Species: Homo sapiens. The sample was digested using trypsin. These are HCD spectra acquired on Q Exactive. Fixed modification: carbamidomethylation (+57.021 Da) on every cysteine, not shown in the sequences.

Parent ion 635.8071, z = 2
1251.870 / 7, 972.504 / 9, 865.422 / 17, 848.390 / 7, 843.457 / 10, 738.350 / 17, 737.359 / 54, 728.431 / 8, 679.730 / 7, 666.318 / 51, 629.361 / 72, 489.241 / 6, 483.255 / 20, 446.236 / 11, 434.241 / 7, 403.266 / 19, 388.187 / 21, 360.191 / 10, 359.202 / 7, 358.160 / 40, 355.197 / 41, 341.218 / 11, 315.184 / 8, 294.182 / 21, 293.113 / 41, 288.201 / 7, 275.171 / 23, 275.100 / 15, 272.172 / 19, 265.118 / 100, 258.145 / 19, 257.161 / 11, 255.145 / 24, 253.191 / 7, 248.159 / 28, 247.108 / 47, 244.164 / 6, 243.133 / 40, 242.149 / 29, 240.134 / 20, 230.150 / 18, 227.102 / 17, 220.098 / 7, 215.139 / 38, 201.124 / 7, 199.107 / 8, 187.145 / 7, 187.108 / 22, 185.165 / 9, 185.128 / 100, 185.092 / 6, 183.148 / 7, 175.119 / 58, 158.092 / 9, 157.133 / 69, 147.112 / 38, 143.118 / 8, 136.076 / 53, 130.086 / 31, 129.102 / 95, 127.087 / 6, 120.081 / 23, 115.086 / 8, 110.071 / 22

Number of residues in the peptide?
A total of 11 residues.

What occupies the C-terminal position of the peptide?
The residue is arginine (R).

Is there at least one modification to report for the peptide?
No, none.

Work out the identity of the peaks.
265.118 a2, 175.119 y1, 737.359 y7, 136.076 immonium Y, 666.318 y6, 293.113 b2, 255.145 y2-NH3, 388.187 b3-H2O, 272.172 y2, 865.422 y8, 275.100 b2-H2O, 446.236 y4, 158.092 y1-NH3, 848.390 y8-NH3, 359.202 y3

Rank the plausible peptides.
EYIQAGYSSPR (0.99)

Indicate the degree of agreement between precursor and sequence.
The computed m/z is 635.8068; the error is therefore +0.5 ppm.

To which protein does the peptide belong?
2-oxoglutarate and iron-dependent oxygenase JMJD4 (JMJD4, Q9H9V9), residues 121 to 131.

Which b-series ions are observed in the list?
b2.

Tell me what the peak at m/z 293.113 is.
Peak at m/z 293.113, assigned b2: the first 2 residues (EY), charge 1+.